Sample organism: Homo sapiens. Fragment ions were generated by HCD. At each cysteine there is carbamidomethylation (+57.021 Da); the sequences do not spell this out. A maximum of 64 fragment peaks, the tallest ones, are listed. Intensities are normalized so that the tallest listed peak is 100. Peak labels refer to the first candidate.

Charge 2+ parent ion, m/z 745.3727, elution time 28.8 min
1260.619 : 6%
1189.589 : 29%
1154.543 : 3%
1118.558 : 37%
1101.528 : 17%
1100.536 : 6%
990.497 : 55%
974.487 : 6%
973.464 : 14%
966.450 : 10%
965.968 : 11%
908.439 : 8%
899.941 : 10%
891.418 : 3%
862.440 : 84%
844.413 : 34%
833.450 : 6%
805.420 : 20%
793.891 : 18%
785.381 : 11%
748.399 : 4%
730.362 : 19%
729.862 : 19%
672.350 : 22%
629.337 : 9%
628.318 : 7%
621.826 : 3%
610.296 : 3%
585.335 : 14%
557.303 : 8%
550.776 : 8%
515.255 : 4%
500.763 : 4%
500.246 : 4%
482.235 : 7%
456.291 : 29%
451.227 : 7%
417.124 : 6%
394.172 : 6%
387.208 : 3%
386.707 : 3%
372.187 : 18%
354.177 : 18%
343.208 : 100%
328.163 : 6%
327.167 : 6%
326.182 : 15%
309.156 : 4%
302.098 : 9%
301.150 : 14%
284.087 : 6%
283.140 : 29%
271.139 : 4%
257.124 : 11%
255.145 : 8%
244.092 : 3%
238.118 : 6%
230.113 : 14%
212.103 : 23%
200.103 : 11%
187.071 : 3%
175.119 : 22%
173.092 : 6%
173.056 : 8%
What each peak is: 175.12 y1 +R, 343.21 y3 +PA, 456.29 y4 +I, 585.34 y5 +E, 748.40 y6 +Y, 805.42 y7 +G, 862.44 y8 +G, 990.50 y9 +Q, 1118.56 y10 +Q, 1189.59 y11 +A, 230.11 b3 +GAT, 301.15 b4 +A, 372.19 b5 +A, 500.25 b6 +Q, 326.18 y3-NH3, 973.46 y9-NH3, 1101.53 y10-NH3, 550.78 y10-H2O 2+, 212.10 b3-H2O, 283.14 b4-H2O, 354.18 b5-H2O, 482.24 b6-H2O, 610.30 b7-H2O, 173.09 internal-AT, 200.10 internal-AQ, 257.12 internal-QQ, 271.14 internal-AAQ, 328.16 internal-AQQ
Suggested sequence: GATAAQQGGYEIPAR
How sure: 99%
Chemical formula: C63H100N20O22
Monoisotopic mass: 1488.7321 Da
Precursor mass error: -0.8 ppm
Intensity explained: 67%
Bond coverage: 11 of 14
Organism: Homo sapiens
Measured neutral mass: 1488.731 Da